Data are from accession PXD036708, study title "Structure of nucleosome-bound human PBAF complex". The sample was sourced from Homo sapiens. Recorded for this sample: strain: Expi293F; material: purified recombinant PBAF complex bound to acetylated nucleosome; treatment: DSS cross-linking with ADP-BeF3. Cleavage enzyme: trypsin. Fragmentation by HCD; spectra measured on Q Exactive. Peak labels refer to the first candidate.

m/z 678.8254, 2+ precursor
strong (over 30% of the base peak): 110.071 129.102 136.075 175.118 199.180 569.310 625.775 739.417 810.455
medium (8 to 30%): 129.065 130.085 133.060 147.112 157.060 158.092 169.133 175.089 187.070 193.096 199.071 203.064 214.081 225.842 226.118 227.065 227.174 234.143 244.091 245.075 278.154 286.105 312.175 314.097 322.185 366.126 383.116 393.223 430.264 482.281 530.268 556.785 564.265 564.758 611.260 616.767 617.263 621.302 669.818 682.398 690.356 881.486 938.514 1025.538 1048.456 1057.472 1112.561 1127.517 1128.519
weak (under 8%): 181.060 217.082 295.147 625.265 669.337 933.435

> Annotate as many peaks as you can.
175.118 y1 +R; 312.175 y2 +H; 482.281 y4 +GL; 569.310 y5 +S; 682.398 y6 +L; 739.417 y7 +G; 810.455 y8 +A; 881.486 y9 +A; 938.514 y10 +G; 1025.538 y11 +S; 1112.561 y12 +S; 556.785 y12 2+; 245.075 b2 +ED; 158.092 y1-NH3; 295.147 y2-NH3; 227.065 b2-H2O; 314.097 b3-H2O; 217.082 a2; 669.818 prec-H2O 2+; 110.071 immonium H

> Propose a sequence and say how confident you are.
EDSSGAAGLSGLHR (confidence 99%)